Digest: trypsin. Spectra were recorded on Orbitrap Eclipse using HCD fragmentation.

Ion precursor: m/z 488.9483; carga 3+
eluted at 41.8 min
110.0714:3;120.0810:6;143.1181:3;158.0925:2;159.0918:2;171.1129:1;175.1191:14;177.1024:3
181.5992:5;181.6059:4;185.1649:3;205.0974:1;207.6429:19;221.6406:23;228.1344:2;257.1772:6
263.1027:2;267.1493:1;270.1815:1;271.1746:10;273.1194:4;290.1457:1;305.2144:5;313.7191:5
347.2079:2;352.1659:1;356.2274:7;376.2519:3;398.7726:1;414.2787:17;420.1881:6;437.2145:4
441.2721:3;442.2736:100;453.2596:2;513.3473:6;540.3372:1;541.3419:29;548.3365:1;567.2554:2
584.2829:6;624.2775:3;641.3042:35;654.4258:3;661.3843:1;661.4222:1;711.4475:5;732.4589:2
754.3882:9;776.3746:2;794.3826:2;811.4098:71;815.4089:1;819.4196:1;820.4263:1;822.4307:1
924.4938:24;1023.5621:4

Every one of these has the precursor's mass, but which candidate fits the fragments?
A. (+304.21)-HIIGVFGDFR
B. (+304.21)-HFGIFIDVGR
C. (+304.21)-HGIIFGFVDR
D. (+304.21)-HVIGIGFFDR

Selected: D, (+304.21)-HVIGIGFFDR.

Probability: 99%
Fragment matches:
y1	175.1191
y2	290.1457
y3	437.2145
y4	584.2829
y5	641.3042
y6	754.3882
y7	811.4098
y8	924.4938
y9	1023.5621
b1	442.2736
b1^2	221.6406
b2	541.3419
b2^2	271.1746
b3	654.4258
b4	711.4475
b4^2	356.2274
y1-NH3	158.0925
y2-NH3	273.1194
y3-NH3	420.1881
y4-NH3	567.2554
y5-NH3	624.2775
y7-NH3	794.3826
a1	414.2787
a2	513.3473
int(IG-CO)	143.1181
int(IG)	171.1129
int(GF-CO)	177.1024
int(GF)	205.0974
int(GIG)	228.1344
int(FD)	263.1027
int(VIG)	270.1815
int(GFF)	352.1659
immonium H	110.0714
immonium F	120.0810
tag ion	305.2144